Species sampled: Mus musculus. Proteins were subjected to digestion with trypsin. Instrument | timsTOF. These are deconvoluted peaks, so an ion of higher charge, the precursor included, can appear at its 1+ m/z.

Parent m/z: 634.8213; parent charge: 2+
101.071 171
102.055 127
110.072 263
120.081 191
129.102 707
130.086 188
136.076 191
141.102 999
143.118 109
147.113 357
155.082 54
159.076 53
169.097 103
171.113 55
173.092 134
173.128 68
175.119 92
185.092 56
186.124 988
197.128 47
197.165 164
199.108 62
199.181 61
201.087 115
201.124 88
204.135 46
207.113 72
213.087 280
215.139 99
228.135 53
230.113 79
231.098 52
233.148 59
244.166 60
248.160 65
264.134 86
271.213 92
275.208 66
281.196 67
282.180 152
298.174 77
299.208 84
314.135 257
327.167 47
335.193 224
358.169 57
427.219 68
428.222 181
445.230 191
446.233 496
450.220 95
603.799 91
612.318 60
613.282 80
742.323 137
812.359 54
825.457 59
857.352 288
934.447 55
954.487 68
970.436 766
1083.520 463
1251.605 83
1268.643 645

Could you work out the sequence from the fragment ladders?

For precursor m/z 634.8213 and charge 2+: neutral mass 1267.628 Da.

y ladder as read from the C-terminus, with water plus a proton (19.018) as the base:
y1 147.113: +128.095 = K
y2 248.160: +101.047 = T
y3 335.193: +87.033 = S
y4 450.220: +115.027 = D
y5 613.282: +163.062 = Y
y6 742.323: +129.041 = E
y7 857.352: +115.029 = D
y8 970.436: +113.084 = L/I
y9 1083.520: +113.084 = L/I
Last y -> MH+ (whole peptide): 185.12 = K with the terminal +57.02

With a proton (1.007) as the starting point, the b ladder from the N-terminus reads:
b1 186.124: +185.117 = K with the terminal +57.02
b2 299.208: +113.084 = L/I
b? 934.447: +635.239 = a gap, not read here
From the last b ion up to MH+ less water: 316.18 = a gap, not read here

It matches (+57.02)-KLIDEYDSTK, which is 1267.630 Da by calculation. The ladders do not distinguish L from I.

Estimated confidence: probable, 85%
Not ruled out: K(+57.02)LIDEYDSTK (unlikely, 5%)
Fragment matches for the first candidate:
immonium E	102.06
y1-18	129.10
y1-17	130.09
immonium Y	136.08
y1	147.11
b1	186.12
y2	248.16
a2	271.21
b2-18	281.20
b2-17	282.18
b2	299.21
y3	335.19
y4	450.22
y5	613.28
y6	742.32
y7	857.35
b7	934.45
y8	970.44
y9	1083.52
p	1268.64